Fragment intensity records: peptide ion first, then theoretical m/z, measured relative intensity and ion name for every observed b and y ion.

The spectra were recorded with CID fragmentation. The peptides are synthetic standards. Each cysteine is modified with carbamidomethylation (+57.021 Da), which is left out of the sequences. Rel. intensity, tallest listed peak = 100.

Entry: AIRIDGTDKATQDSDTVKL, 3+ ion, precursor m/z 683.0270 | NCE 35
(227.660 3) <b4++>,
(260.197 15) <y2>,
(288.174 2) <y5++>,
(341.230 12) <b3>,
(359.265 5) <y3>,
(389.203 1) <y7++>,
(421.722 3) <b8++>,
(453.232 2) <y8++>,
(454.314 13) <b4>,
(460.313 14) <y4>,
(485.769 4) <b9++>,
(503.756 4) <y9++>,
(521.288 16) <b10++>,
(539.275 6) <y10++>,
(569.341 61) <b5>,
(571.812 11) <b11++>,
(575.340 7) <y5>,
(603.322 23) <y11++>,
(626.362 22) <b6>,
(635.841 19) <b12++>,
(660.836 16) <y12++>,
(662.372 55) <y6>,
(693.355 17) <b13++>,
(711.360 2) <y13++>,
(727.410 12) <b7>,
(736.871 9) <b14++>,
(739.870 33) <y14++>,
(777.399 18) <y7>,
(794.384 50) <b15++>,
(797.384 4) <y15++>,
(842.437 29) <b8>,
(844.908 17) <b16++>,
(853.926 8) <y16++>,
(894.442 100) <b17++>,
(905.457 11) <y8>,
(931.976 8) <y17++>,
(958.490 30) <b18++>,
(970.532 12) <b9>,
(988.518 7) <y18++>,
(1006.505 22) <y9>,
(1041.569 5) <b10>,
(1077.542 14) <y10>,
(1142.616 2) <b11>

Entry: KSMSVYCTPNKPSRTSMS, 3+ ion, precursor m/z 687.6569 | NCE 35
(383.182 1) <y7++>,
(447.229 1) <y8++>,
(533.275 4) <b5>,
(552.777 6) <y10++>,
(581.271 1) <y5>,
(584.760 2) <b10++>,
(603.301 4) <y11++>,
(668.303 1) <y6>,
(696.339 2) <b6>,
(764.848 10) <y13++>,
(765.356 44) <y7>,
(814.382 10) <y14++>,
(856.369 2) <b7>,
(857.898 26) <y15++>,
(869.424 2) <b15++>,
(893.451 2) <y8>,
(912.940 3) <b16++>,
(923.418 36) <y16++>,
(957.417 12) <b8>,
(966.934 100) <y17++>,
(978.460 2) <b17++>,
(1007.494 1) <y9>,
(1104.547 6) <y10>,
(1168.513 2) <b10>,
(1205.594 1) <y11>

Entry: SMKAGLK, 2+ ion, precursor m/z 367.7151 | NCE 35
(147.113 13) <y1>,
(219.080 11) <b2>,
(258.679 7) <y5++>,
(260.197 3) <y2>,
(317.218 9) <y3>,
(324.199 20) <y6++>,
(347.175 4) <b3>,
(388.255 41) <y4>,
(418.212 5) <b4>,
(475.233 2) <b5>,
(516.350 100) <y5>,
(588.317 22) <b6>,
(647.391 5) <y6>

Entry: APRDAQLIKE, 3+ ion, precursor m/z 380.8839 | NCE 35
(148.060 8) <y1>,
(220.616 2) <b4++>,
(251.665 19) <y4++>,
(256.135 10) <b5++>,
(276.155 27) <y2>,
(315.695 10) <y5++>,
(320.164 75) <b6++>,
(325.198 2) <b3>,
(351.213 21) <y6++>,
(389.239 56) <y3>,
(433.248 6) <b8++>,
(440.225 6) <b4>,
(486.777 8) <y8++>,
(497.296 4) <b9++>,
(502.324 100) <y4>,
(511.262 10) <b5>,
(535.304 29) <y9++>,
(630.382 4) <y5>,
(639.321 21) <b6>,
(752.405 4) <b7>,
(865.489 6) <b8>

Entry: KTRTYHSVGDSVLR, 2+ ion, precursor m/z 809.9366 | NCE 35
(288.203 3) <y2>,
(373.214 3) <y7++>,
(386.251 3) <b3>,
(387.271 2) <y3>,
(416.730 2) <y8++>,
(437.730 1) <b7++>,
(474.303 73) <y4>,
(487.299 3) <b4>,
(566.791 1) <y10++>,
(573.289 5) <b10++>,
(589.330 3) <y5>,
(617.315 1) <y11++>,
(646.352 4) <y6>,
(650.362 6) <b5>,
(666.339 3) <b12++>,
(695.365 14) <y12++>,
(722.881 14) <b13++>,
(745.420 29) <y7>,
(745.889 39) <y13++>,
(787.421 34) <b6>,
(832.452 8) <y8>,
(874.453 2) <b7>,
(969.511 11) <y9>,
(973.521 2) <b8>,
(1030.543 4) <b9>,
(1132.575 7) <y10>,
(1145.570 100) <b10>,
(1233.622 19) <y11>,
(1444.754 10) <b13>

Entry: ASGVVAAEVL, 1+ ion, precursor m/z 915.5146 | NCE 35
(414.235 2) <b5>,
(485.272 4) <b6>,
(502.287 2) <y5>,
(556.309 6) <b7>,
(601.356 1) <y6>,
(685.352 37) <b8>,
(784.420 100) <b9>

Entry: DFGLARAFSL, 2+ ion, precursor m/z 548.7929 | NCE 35
(219.134 44) <y2>,
(263.103 22) <b2>,
(297.174 2) <y5++>,
(320.124 36) <b3>,
(330.677 1) <b6++>,
(366.202 15) <y3>,
(389.235 7) <y7++>,
(417.745 78) <y8++>,
(433.208 49) <b4>,
(437.239 8) <y4>,
(439.730 5) <b8++>,
(483.246 78) <b9++>,
(491.279 15) <y9++>,
(504.245 48) <b5>,
(593.341 26) <y5>,
(660.346 16) <b6>,
(664.378 75) <y6>,
(731.383 19) <b7>,
(777.462 5) <y7>,
(834.483 55) <y8>,
(878.452 100) <b8>,
(965.484 20) <b9>

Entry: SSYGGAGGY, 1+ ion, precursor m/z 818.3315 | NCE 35
(239.103 1) <y2>,
(296.124 4) <y3>,
(367.161 9) <y4>,
(424.183 19) <y5>,
(452.178 4) <b5>,
(481.204 51) <y6>,
(523.215 28) <b6>,
(580.236 17) <b7>,
(637.258 26) <b8>,
(644.267 100) <y7>,
(731.299 3) <y8>